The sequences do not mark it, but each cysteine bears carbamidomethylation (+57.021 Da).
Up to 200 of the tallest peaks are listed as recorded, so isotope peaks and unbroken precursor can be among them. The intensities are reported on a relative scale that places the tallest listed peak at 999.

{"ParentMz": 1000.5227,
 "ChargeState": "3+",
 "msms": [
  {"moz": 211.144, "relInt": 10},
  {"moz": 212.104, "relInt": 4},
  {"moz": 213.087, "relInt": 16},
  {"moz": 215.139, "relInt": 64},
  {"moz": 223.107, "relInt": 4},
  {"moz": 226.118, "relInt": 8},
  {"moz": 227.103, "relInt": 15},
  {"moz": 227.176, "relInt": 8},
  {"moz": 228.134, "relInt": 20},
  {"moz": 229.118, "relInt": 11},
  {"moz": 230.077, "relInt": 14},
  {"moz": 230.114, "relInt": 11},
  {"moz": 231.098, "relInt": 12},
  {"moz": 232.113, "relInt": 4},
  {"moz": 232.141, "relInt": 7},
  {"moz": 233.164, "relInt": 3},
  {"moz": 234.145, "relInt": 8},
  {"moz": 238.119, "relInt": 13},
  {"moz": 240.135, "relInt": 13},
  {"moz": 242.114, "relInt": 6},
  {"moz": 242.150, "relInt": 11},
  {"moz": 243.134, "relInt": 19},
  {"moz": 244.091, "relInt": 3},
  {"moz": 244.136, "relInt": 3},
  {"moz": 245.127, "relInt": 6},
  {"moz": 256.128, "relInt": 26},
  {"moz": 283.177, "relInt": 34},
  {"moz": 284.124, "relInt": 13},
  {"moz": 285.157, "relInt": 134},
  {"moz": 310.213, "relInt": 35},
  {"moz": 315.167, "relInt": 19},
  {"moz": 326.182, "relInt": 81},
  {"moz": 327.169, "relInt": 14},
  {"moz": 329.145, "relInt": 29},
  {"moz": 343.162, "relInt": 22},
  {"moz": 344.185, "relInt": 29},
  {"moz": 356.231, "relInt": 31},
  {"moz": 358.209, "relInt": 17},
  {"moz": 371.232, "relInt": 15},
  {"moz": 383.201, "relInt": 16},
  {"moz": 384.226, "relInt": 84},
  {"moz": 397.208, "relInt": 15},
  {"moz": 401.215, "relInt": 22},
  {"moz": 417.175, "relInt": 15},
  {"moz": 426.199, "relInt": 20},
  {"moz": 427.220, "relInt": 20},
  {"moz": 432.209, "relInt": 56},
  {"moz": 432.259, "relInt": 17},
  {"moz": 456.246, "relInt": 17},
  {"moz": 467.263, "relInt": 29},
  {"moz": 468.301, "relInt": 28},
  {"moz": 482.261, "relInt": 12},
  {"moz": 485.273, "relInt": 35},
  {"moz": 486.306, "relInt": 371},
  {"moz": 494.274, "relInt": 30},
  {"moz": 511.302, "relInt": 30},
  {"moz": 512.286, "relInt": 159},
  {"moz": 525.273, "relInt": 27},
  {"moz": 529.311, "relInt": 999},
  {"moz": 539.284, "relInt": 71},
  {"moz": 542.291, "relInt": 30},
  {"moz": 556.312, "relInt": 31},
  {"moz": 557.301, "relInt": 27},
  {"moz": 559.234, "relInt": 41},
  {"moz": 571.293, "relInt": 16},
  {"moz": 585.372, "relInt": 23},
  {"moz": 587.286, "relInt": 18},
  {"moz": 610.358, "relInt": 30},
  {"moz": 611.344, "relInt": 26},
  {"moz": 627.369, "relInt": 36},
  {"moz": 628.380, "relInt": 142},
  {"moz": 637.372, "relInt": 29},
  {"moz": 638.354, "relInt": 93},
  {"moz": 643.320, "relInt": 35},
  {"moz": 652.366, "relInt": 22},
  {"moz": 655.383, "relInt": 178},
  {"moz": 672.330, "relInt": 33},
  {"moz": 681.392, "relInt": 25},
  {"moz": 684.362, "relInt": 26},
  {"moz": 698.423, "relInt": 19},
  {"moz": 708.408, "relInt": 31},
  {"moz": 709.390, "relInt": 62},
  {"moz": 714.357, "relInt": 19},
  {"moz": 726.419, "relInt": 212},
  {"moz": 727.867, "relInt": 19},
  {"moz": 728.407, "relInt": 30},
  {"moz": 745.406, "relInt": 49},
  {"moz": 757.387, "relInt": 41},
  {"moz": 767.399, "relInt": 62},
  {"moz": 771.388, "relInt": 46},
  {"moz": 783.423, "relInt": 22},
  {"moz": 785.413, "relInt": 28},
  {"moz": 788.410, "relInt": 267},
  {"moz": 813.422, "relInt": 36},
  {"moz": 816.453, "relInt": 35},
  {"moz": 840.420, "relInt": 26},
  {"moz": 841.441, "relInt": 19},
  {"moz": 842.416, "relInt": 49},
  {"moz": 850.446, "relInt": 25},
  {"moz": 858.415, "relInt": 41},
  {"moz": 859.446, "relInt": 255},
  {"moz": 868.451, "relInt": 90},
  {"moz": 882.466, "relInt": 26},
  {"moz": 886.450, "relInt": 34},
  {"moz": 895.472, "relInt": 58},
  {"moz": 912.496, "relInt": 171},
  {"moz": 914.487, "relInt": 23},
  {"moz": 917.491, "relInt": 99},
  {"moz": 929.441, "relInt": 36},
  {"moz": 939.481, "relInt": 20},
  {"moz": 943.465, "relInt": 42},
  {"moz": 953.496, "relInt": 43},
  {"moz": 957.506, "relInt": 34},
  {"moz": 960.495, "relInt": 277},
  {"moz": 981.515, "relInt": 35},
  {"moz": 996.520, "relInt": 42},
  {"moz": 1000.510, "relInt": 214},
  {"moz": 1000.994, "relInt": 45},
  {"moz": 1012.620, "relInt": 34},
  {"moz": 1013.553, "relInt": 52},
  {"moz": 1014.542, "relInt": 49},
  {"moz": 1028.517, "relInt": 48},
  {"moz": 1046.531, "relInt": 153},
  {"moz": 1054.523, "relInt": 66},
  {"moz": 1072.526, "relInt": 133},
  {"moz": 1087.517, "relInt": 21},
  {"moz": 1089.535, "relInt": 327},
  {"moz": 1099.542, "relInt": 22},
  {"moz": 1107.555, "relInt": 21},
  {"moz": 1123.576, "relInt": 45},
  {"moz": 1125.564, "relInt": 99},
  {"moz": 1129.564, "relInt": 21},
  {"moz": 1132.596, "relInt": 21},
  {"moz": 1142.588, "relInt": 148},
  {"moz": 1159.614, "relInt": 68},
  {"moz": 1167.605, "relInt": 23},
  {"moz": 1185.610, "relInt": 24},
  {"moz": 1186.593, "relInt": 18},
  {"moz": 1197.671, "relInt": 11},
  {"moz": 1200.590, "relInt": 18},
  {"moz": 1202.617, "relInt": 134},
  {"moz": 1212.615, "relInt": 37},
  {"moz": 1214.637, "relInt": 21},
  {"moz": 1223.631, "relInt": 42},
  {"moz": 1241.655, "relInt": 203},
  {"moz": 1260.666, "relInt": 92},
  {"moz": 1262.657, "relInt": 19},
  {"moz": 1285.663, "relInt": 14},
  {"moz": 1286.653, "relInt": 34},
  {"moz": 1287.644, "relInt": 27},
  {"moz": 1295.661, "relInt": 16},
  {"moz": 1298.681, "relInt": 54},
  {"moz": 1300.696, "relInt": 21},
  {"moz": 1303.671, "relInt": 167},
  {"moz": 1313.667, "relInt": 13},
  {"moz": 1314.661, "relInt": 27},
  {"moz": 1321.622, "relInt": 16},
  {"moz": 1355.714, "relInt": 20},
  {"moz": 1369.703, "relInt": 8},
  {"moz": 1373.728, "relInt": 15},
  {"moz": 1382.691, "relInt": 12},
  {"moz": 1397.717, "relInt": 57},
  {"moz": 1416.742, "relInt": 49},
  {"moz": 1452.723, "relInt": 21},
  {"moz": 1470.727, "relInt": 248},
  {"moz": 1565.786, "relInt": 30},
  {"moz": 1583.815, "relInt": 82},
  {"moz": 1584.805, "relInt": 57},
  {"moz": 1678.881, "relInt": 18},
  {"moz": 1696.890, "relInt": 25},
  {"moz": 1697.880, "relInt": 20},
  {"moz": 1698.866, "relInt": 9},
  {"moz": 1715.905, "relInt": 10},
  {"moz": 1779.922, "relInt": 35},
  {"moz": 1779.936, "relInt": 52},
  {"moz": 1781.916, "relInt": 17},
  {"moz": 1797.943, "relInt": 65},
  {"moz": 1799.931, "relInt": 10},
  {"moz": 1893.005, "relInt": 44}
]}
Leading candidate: VGQVTGLAWTEVGGDLLTIETACVPGK(+43.01)GK (0.90)
PTMs: carbamylation on K27 | Calculated mass: 2998.5434 Da | Error: +1.0 ppm | Bond coverage: 23 of 28 | Measured neutral mass: 2998.546 Da
What each peak is:
ion	m/z
y5	529.311
y10	1089.535
y9	960.495
y7	788.410
y8	859.446
b15	1470.727
b8	726.419
b12	1241.655
b7	655.383
b9	912.496
y12	1303.671
y5-17	512.286
b11	1142.588
y6	628.380
b3	285.157
y11	1202.617
y10-17	1072.526
b11-17	1125.564
b7-17	638.354
b4	384.226
b16	1583.815
int PGK(+43.01)	326.182
b18	1797.943
int LT	215.139
b8-17	709.390
b9-17	895.472
b13	1298.681
b10	1013.553
y13	1416.742
y8-17	842.416
y7-17	771.388
b19-18	1893.005
y9-17	943.465
b10-17	996.520
b12-18	1223.631
b18-18	1779.922
b5	485.273
y12-17	1286.653
b8-18	708.408
a4	356.231
b6	542.291
b16-18	1565.786
int VGGD	329.145
int TIE	344.185
b5-18	467.263
b7-18	637.372
b6-17	525.273
b17	1696.890
y11-17	1185.610
int EVGG	343.162
b15-18	1452.723
b17 M+1	1697.880
b14	1355.714
int QV	228.134
int IE	243.134
a8	698.423
b17-18	1678.881
y4	432.259
y3-17	358.209
int TE-18	213.087
int WTE	417.175
int VTGL	371.232
int GGD	230.077
y12-18	1285.663
int TE	231.098
int EV	229.118
int GLA	242.150
int LL	227.176
int IE M+1	244.136

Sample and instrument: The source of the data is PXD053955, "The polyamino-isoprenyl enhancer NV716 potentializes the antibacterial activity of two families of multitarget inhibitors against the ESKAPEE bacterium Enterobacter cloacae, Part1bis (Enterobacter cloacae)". Source species: Enterobacter cloacae. The sample: strain: ATCC 23355; material: cell lysate; extract: streptavidin enrichment of click-labelled proteins. Enzyme: trypsin. Run on Q Exactive Plus. Charge deconvolution was applied to those fragments whose charge was readable.